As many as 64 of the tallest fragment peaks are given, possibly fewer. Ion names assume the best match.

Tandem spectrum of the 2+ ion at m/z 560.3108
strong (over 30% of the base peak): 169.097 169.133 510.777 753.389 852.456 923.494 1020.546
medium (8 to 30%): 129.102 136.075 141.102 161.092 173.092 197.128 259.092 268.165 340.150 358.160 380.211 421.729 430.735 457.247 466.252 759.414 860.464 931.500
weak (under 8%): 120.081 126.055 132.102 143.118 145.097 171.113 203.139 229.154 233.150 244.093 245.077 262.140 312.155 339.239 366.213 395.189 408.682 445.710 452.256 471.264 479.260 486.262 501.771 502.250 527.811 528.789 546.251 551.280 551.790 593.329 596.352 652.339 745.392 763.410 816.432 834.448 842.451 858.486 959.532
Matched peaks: 161.092 = y2 +AA, 262.140 = y3 +T, 652.339 = y6 +RAY, 753.389 = y7 +T, 852.456 = y8 +V, 923.494 = y9 +A, 1020.546 = y10 +P, 510.777 = y10++, 197.128 = b2 +VP, 268.165 = b3 +A, 858.486 = b8, 959.532 = b9 +T, 834.448 = y8-H2O, 501.771 = y10-H2O++, 471.264 = b9-H2O++, 169.133 = a2, 141.102 = PA-CO internal, 143.118 = AV-CO internal, 145.097 = TA-CO internal, 169.097 = PA internal, 171.113 = AV internal, 173.092 = TA internal, 596.352 = PAVTRA internal, 136.075 = imm(Y)
Peptide: VPAVTRAYTAA
Reliability: 0.99
Mods: none
Calculated mass: 1118.6084 Da
Precursor error: -1.2 ppm
Share of listed intensity explained: 64%
Protein's organism: Homo sapiens
Order not shown by the fragments: R6-Y8

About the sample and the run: Sampled organism(s): Homo sapiens. Sample conditions: strain: LP-1; material: cell line MHC class I immunopeptides; extract: 50% acetonitrile C18 elution. The spectra come from peptides that were not subjected to protease digestion. Mass spectrometer Q Exactive, fragmentation HCD.